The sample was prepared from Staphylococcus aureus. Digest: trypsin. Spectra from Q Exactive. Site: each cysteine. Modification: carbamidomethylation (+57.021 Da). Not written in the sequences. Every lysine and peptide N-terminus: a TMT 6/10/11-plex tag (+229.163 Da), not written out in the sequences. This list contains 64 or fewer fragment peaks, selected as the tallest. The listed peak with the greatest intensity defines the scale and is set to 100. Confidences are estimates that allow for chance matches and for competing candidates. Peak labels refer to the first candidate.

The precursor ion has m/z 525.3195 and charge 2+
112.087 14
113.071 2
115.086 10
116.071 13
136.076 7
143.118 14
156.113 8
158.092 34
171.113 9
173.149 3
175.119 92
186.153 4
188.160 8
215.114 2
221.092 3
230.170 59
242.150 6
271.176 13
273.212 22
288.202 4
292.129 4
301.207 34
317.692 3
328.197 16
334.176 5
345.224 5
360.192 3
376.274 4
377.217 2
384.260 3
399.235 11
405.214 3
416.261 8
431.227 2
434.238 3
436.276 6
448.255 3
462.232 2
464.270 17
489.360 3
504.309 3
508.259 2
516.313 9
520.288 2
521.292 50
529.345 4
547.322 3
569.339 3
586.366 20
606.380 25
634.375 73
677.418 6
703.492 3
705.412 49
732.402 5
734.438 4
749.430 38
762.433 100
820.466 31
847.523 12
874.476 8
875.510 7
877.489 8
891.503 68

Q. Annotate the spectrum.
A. 175.12 = y1, 288.20 = y2, 345.22 = y3, 416.26 = y4, 529.35 = y5, 586.37 = y6, 749.43 = y7, 301.21 = b1, 464.27 = b2, 521.29 = b3, 634.38 = b4, 705.41 = b5, 762.43 = b6, 875.51 = b7, 158.09 = y1-NH3, 271.18 = y2-NH3, 328.20 = y3-NH3, 399.24 = y4-NH3, 569.34 = y6-NH3, 732.40 = y7-NH3, 273.21 = a1, 436.28 = a2, 606.38 = a4, 677.42 = a5, 734.44 = a6, 847.52 = a7, 516.31 = precursor-H2O++, 143.12 = internal GL-CO, 171.11 = internal GL, 221.09 = internal YG, 242.15 = internal GLA, 334.18 = internal YGL, 405.21 = internal YGLA, 112.09 = immonium R-NH3, 136.08 = immonium Y, 230.17 = cleaved tag

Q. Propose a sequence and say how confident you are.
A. AYGLAGLR (very high)

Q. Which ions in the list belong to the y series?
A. y1, y2, y3, y4, y5, y6 and y7.

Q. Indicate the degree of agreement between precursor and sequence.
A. Theoretical m/z = 525.3189, thus error = +1.2 ppm.

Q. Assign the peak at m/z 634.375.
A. m/z 634.375 corresponds to b4, i.e. the first 4 residues (AYGL), charge 1+.

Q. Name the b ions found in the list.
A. b1, b2, b3, b4, b5, b6 and b7.